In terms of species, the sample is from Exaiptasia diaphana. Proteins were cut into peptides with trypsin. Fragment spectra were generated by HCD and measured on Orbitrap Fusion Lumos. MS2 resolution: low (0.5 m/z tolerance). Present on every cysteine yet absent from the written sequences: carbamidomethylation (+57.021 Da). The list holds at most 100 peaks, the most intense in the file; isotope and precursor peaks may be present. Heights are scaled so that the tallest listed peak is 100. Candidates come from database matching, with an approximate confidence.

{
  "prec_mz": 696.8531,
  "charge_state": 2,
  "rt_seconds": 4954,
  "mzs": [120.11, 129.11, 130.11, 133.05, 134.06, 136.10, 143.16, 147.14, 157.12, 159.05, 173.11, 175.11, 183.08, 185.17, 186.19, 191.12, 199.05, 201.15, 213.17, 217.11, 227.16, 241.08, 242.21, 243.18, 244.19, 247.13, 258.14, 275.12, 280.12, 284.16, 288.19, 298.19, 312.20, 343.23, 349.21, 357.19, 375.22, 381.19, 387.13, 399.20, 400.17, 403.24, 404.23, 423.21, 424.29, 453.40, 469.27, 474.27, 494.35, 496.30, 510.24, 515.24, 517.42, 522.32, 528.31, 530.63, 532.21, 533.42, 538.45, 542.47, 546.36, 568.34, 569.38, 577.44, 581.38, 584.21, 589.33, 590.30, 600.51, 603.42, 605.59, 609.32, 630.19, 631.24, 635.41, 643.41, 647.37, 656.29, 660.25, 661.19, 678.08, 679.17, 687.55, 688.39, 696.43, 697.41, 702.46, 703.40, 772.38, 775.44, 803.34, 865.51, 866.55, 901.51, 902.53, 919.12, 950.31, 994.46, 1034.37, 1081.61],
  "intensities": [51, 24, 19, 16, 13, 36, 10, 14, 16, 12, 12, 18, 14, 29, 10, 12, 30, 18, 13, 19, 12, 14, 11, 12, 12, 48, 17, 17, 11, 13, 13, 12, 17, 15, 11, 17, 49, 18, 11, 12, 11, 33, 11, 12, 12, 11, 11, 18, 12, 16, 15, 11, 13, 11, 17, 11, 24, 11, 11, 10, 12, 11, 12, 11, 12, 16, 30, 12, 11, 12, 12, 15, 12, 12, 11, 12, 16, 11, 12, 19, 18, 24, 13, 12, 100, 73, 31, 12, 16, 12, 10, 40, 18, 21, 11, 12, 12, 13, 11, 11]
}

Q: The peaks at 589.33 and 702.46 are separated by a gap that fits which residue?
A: For a gap of 113.13, the match is leucine or isoleucine (L/I), with residue mass 113.08.

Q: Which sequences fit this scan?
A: (pyro)-QSISEYLDSVLR [99%]

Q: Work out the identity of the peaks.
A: 175.11 y1; 288.19 y2; 387.13 y3; 474.27 y4; 589.33 y5; 702.46 y6; 865.51 y7; 994.46 y8; 1081.61 y9; 199.05 b2; 312.20 b3; 399.20 b4; 528.31 b5; 157.12 y1-H2O; 381.19 b4-H2O; 510.24 b5-H2O; 284.16 a3; 136.10 Y immonium; 590.30 y5 isotope; 703.40 y6 isotope; 866.55 y7 isotope

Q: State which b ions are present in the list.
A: b2, b3, b4 and b5.